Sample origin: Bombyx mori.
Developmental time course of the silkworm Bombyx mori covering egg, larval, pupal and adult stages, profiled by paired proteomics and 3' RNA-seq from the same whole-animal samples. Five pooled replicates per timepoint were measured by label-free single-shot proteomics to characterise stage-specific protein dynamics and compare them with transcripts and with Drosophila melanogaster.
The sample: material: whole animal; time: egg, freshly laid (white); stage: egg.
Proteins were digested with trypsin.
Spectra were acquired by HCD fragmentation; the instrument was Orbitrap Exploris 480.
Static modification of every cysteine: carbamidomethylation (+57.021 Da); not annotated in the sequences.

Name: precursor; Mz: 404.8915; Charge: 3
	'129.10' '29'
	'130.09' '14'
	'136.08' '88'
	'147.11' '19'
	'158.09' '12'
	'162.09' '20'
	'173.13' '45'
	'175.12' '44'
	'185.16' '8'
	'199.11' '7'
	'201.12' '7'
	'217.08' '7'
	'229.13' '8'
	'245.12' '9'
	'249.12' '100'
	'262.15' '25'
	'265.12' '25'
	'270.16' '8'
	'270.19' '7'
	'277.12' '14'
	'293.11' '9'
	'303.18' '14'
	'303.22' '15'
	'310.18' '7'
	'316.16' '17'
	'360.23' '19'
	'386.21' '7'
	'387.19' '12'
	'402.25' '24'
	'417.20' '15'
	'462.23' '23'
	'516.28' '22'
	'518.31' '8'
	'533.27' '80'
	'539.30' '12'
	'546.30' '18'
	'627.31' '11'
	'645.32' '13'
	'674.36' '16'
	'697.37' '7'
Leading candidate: RLFEQHVQR (confident)
Precursor mass error: +0.3 ppm
Backbone bonds with an ion: 6 of 8
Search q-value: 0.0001
Organism: Bombyx mori
Precursor neutral mass: 1211.653 Da
Stretches of unproven order: R1-L2, F3-E4
Peaks accounted for: {"158.09": "y1-NH3", "175.12": "y1", "270.16": "y4^2", "270.19": "b2", "303.18": "y2", "402.25": "y3", "518.31": "a4", "539.30": "y4", "546.30": "b4", "674.36": "b5"}